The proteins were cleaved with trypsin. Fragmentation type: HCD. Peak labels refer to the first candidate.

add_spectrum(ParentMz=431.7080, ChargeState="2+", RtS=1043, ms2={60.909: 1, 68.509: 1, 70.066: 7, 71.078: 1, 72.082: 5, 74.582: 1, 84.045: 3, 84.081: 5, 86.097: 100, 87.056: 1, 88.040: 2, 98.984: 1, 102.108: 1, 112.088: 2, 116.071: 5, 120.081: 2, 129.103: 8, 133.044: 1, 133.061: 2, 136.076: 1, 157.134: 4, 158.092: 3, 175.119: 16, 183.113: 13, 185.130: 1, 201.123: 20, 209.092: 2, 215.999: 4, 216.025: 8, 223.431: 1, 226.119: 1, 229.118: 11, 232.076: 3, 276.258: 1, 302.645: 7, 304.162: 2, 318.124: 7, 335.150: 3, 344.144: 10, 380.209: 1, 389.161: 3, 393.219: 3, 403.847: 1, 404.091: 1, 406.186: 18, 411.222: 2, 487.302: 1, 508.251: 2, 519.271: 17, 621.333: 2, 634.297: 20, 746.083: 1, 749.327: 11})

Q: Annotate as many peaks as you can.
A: y(1) 175.119, y(2) 335.150, y(3) 406.186, y(4) 519.271, y(5) 634.297, y(6) 749.327, b(2) 229.118, b(3) 344.144, y(1)-NH3 158.092, y(2)-NH3 318.124, y(3)-NH3 389.161, a(2) 201.123, AC(+57.02) internal 232.076, imm. L/I 86.097, imm. D 88.040, imm. R-NH3 112.088, imm. C(cam) 133.044

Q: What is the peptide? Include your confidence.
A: LDDIAC(+57.02)R (prob. 99%)

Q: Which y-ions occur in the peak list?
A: y1, y2, y3, y4, y5 and y6.

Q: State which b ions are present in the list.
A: b2 and b3.

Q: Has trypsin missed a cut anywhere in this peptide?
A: No.

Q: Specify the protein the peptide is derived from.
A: Sj ts4 protein (EmuJ_000393000, A0A068XWY5), residues 84 to 90.